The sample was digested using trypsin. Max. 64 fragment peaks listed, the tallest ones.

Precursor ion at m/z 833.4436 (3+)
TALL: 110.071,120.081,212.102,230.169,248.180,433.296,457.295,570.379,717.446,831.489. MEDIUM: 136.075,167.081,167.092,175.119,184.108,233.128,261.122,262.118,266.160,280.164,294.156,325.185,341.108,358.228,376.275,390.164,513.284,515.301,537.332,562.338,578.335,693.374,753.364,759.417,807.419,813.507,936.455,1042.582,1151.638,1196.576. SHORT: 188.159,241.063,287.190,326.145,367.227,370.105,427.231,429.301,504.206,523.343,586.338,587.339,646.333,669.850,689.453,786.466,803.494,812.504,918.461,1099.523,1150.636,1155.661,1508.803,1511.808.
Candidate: (tmt)-QVIFNPNLFPYENMEGK(tmt) (confident)
PTMs: a TMT 6/10/11-plex tag on the N-terminus and a TMT 6/10/11-plex tag on K17
Molecular formula: C110[13C]8H178N24[15N]2O31S
Precursor mass error: +0.3 ppm
Interpreted peaks: 120.081 F immonium; 136.075 Y immonium; 184.108 internal-NP-CO; 212.102 internal-NP; 230.169 cleaved tag; 233.128 internal-PY-CO; 261.122 internal-PY; 262.118 internal-FN; 325.185 internal-PNL; 326.145 internal-NPN; 358.228 b1; 376.275 y1; 390.164 internal-PYE; 429.301 a2; 433.296 y2; 457.295 b2; 504.206 internal-PYEN; 562.338 y3; 570.379 b3; 689.453 a4; 693.374 y4; 717.446 b4; 803.494 a5; 807.419 y5; 831.489 b5; 936.455 y6; 1042.582 b7; 1099.523 y7; 1155.661 b8; 1196.576 y8